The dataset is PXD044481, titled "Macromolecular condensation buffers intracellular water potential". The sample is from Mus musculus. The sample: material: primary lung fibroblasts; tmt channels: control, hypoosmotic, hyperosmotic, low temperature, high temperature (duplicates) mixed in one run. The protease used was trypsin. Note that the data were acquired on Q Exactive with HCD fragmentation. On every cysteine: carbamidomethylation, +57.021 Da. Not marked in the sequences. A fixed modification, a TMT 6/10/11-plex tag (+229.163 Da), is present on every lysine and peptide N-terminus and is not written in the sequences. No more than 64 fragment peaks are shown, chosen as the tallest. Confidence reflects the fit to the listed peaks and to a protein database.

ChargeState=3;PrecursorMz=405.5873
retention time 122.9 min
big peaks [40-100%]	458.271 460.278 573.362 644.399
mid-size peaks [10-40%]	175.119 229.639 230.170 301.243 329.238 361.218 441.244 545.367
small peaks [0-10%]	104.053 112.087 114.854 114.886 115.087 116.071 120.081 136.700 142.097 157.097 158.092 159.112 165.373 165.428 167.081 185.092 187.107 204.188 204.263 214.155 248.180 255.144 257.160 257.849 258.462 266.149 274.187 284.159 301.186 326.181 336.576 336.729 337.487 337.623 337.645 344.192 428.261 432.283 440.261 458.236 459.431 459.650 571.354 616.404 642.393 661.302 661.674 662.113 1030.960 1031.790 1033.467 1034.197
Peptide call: VMLALPSVR
Confidence: 0.99
Molecular formula: C52[13C]4H100N13[15N]O13S
Monoisotopic mass: 1213.7420 Da
Intensity explained: 90%
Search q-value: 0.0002
Neutral mass: 1213.740 Da
Peak identities: 458.271 y4, 573.362 b3, 460.278 b2, 644.399 b4, 175.119 y1, 329.238 b1, 361.218 y3, 229.639 y4++, 230.170 whole tag, 545.367 a3, 441.244 y4-NH3, 301.243 a1, 159.112 internal SV-CO, 185.092 internal PS, 158.092 y1-NH3, 616.404 a4, 440.261 y4-H2O, 432.283 a2, 571.354 y5, 187.107 internal SV, 257.160 y2-NH3, 167.081 internal PS-H2O, 266.149 internal PSV-H2O, 274.187 y2, 157.097 internal PS-CO, 344.192 y3-NH3, 642.393 y6, 104.053 immonium M, 284.159 internal PSV, 112.087 immonium R-NH3